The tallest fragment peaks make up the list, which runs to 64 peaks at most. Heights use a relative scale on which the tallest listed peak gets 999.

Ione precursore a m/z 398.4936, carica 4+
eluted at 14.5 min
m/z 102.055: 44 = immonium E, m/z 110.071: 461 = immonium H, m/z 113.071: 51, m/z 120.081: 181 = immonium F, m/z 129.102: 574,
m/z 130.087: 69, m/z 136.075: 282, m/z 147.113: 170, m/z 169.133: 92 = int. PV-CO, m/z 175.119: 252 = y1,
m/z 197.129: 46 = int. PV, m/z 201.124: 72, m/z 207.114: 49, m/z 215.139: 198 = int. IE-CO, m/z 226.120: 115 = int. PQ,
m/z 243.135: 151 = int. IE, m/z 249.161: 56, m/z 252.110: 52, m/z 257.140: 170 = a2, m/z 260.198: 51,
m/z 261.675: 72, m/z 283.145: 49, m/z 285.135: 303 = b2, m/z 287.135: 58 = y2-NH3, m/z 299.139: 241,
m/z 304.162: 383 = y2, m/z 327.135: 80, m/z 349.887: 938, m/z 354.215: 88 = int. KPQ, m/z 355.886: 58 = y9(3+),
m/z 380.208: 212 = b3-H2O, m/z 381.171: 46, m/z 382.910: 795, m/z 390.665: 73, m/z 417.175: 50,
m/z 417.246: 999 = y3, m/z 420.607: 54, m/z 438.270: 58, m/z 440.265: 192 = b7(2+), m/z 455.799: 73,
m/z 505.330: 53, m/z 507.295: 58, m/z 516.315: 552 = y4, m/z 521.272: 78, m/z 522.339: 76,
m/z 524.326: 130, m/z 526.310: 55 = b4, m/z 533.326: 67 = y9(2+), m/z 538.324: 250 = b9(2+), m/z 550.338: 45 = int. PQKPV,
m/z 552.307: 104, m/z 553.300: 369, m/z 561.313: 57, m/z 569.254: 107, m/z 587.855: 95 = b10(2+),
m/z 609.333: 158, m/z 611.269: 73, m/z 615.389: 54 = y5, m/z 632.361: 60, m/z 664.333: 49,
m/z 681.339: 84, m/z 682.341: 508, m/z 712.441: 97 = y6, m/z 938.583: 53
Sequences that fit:
1) HFLKPQKPVVIER [99%]
Molecular formula: C75H123N21O17
Error: +3.0 ppm
Explained intensity: 47%
Taxon: Cellulophaga lytica
Order not fixed by the main ion series: H1-F2, L3-K4, P5-K7

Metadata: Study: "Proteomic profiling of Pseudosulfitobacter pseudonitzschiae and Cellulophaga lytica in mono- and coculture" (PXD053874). Species listed for the study: Cellulophaga lytica and Pseudosulfitobacter pseudonitzschiae. Sample details: material: cells from agar colonies; medium: RMAR agar (1.2% agar). The protease used was trypsin. Instrument: Orbitrap Exploris 480; fragmentation: HCD.